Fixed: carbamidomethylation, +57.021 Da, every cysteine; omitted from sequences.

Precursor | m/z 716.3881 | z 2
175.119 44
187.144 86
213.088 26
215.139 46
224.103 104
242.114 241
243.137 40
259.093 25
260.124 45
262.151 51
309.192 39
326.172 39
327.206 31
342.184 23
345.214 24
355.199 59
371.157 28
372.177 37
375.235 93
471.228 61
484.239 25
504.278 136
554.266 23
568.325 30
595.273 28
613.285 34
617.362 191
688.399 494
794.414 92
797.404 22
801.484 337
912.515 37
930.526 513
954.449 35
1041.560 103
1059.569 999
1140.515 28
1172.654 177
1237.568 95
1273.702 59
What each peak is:
y_1 175.12
internal TI-CO 187.14
internal TI 215.14
b_3-H2O 242.11
internal EE 259.09
b_3 260.12
y_2 262.15
b_4-H2O 355.20
internal IEE 372.18
y_3 375.24
b_5-H2O 484.24
y_4 504.28
b_6-H2O 613.29
y_5 617.36
y_6 688.40
b_8-H2O 797.40
y_7 801.48
y_8-H2O 912.52
y_8 930.53
y_9-H2O 1041.56
y_9 1059.57
y_10 1172.65
y_11 1273.70
Best candidate: GTTIEEIALEISR (99%)
Molecular formula: C61H106N16O23 | Calculated monoisotopic mass: 1430.7617 Da | Precursor mass error: -0.0 ppm | Explained intensity: 84% | Cleavages seen: 11 of 12 | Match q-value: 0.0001 | Organism: Trichoplusia ni | Precursor neutral mass: 1430.762 Da | Order not shown by the fragments: G1-T2

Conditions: Species in the dataset: Spodoptera frugiperda and Trichoplusia ni. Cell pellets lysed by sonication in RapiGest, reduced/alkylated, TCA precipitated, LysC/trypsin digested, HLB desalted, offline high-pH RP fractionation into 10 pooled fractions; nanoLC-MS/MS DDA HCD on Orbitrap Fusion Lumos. The sample: strain: High Five; material: cells; extract: tryptic peptides, high pH reversed-phase prefractionated; method: MaxQuant Andromeda peak list, HCD FTMS. Digested with trypsin. Processing: isotope clusters collapsed and converted to charge 1; other peaks left as measured.